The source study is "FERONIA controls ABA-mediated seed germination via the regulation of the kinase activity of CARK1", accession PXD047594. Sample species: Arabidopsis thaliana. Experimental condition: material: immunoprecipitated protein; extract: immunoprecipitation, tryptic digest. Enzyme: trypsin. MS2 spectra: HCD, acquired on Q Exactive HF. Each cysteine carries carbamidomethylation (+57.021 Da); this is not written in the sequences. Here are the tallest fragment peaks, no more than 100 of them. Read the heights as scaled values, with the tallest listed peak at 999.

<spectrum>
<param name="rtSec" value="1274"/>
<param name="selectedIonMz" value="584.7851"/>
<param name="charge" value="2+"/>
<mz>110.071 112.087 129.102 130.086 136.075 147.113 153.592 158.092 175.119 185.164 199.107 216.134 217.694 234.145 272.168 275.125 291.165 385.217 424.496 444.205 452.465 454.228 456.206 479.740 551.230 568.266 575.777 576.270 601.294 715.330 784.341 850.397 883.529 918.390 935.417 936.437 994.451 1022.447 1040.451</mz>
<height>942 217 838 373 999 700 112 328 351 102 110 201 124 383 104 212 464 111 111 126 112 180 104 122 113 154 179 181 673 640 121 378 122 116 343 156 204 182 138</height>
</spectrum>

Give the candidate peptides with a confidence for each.
RDITDNYGSK (very strong)

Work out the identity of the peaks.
[(112.087, "imm(R-NH3)"), (129.102, "y1-H2O"), (130.086, "y1-NH3"), (136.075, "imm(Y)"), (147.113, "y1"), (216.134, "y2-H2O"), (234.145, "y2"), (291.165, "y3"), (385.217, "b3"), (444.205, "int ITDN"), (454.228, "y4"), (568.266, "y5"), (575.777, "prec-H2O 2+"), (576.270, "prec-NH3 2+"), (601.294, "b5"), (715.330, "b6"), (784.341, "y7"), (918.390, "b8-NH3"), (935.417, "b8"), (994.451, "y9-H2O"), (1022.447, "b9")]

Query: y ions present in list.
y1, y2, y3, y4, y5 and y7.

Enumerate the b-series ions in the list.
b3, b5, b6, b8 and b9.

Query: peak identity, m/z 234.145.
The peak at m/z 234.145 belongs to y2, i.e. the last 2 residues (SK), charge 1+.